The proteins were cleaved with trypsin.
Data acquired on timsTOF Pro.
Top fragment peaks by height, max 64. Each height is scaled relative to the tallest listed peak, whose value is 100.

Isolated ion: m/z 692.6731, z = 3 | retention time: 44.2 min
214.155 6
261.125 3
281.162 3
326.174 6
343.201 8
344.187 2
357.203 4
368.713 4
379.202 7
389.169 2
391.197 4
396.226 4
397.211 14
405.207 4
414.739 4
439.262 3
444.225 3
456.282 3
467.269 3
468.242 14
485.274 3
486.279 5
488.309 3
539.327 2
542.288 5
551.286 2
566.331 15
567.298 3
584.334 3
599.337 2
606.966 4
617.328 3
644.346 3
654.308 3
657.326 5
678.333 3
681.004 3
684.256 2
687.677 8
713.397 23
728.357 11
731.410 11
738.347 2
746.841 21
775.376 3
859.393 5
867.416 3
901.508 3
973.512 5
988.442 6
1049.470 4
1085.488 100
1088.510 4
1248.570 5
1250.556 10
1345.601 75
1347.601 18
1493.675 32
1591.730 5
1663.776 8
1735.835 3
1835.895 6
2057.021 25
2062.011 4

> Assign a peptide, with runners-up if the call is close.
QLTAAVFPYPEMADHMVR
Confidence in the match: almost certain, 99%

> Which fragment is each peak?
a2 (214.16) | internal-PY (261.13) | b3-NH3 (326.17) | b3 (343.20) | b4-H2O (396.23) | b4-NH3 (397.21) | b5-H2O (467.27) | b5-NH3 (468.24) | b5 (485.27) | y4 (542.29) | b6-H2O (566.33) | b6 (584.33) | y5 (657.33) | b7-H2O (713.40) | y6 (728.36) | b7 (731.41) | y12++ (746.84) | y7 (859.39) | y15++ (867.42) | b9-H2O (973.51) | y8 (988.44) | y9 (1085.49) | y10 (1248.57) | y11 (1345.60) | y13 (1591.73)

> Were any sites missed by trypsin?
No missed sites.

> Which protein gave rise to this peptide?
DUF4015 domain-containing protein (BKM63_11285, A0A1J7BUD5), residues 243 to 260.

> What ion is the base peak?
You are looking at y9 at m/z 1085.488, which corresponds to the last 9 residues (PEMADHMVR), charge 1+.